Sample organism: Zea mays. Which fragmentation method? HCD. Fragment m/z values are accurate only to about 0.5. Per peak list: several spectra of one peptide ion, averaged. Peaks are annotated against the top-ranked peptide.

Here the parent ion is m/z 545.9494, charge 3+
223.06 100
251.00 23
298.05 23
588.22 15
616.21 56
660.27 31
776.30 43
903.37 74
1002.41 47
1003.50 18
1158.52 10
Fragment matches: b(3)-NH3+ (298.05), b(6)-H2O+ (616.21), y(6)+ (660.27), y(8)+ (903.37), y(9)+ (1002.41), y(9)+ iso1 (1003.50), y(11)+ (1158.52)
Possible identities: {"QVSYGVVKDENGNVK": "strong, 90%"}
Monoisotopic mass: 1634.8264 Da
Explained intensity: 59%
Bonds covered: 4 of 14